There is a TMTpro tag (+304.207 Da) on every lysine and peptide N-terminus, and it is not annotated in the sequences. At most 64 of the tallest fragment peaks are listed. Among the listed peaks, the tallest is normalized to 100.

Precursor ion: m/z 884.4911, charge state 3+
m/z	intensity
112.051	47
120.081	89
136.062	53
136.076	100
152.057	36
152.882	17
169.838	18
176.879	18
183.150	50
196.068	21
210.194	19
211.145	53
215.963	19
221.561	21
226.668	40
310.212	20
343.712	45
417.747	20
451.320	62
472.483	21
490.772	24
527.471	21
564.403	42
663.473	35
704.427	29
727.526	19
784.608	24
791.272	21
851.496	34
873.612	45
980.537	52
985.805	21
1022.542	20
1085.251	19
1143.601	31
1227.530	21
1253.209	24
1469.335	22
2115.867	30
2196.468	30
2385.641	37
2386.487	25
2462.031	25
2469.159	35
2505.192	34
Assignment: ANITFEYMFEEVPIVIK
Est. probability: 99%
Theoretical neutral mass: 2650.4577 Da
Error: -2.4 ppm
Explained intensity: 36%
Bond coverage: 8 of 16
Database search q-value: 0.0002
Source protein: Eukaryotic translation initiation factor 3 subunit H (EIF3H, O15372)
Order not fixed by the main ion series: A1-T4, M8-V12, P13-I14
Annotated peaks: 136.076 (immonium Y) | 120.081 (immonium F) | 451.320 (y(1)) | 980.537 (b(6)) | 873.612 (y(5)) | 564.403 (y(2)) | 663.473 (y(3)) | 851.496 (b(5)) | 1143.601 (b(7)) | 704.427 (b(4)) | 310.212 (internal VPI)

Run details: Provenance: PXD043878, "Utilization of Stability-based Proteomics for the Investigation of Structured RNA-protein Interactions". The specimen is from Homo sapiens. Sample details: strain: LNCaP; material: nuclear lysate. enzyme=trypsin. Which instrument and fragmentation? Orbitrap Exploris 480 and HCD.